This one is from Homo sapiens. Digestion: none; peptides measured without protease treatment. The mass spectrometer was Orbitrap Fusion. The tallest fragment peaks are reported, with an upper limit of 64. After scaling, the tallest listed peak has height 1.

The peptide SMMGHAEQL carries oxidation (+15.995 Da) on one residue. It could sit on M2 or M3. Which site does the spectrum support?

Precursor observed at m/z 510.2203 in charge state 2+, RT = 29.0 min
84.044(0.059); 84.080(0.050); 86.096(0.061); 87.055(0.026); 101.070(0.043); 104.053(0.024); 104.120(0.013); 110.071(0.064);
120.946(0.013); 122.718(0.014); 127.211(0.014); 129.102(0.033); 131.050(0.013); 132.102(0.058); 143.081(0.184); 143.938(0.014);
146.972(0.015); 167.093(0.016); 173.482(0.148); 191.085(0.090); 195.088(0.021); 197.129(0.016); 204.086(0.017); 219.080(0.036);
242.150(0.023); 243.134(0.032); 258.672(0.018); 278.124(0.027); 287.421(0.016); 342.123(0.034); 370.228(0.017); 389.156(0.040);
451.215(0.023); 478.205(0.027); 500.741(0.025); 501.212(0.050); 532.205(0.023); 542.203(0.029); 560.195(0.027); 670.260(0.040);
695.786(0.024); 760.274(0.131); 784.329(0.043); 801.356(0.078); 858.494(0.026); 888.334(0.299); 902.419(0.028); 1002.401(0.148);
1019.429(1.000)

Judged by b2 at 219.080 and y7 at 801.356, the fit is to M3 and not to M2. Modification site M3, peptide SMM[Oxidation]GHAEQL.

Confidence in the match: 98%
What each peak is: 84.044 = immonium E-H2O, 86.096 = immonium L/I, 101.070 = immonium Q, 104.053 = immonium M, 110.071 = immonium H, 132.102 = y1, 191.085 = a2, 219.080 = b2, 242.150 = y2-H2O, 243.134 = y2-NH3, 342.123 = internal M[Oxidation]GH, 501.212 = prec-H2O++, 560.195 = b5, 760.274 = b7, 784.329 = y7-NH3, 801.356 = y7, 888.334 = b8, 1019.429 = prec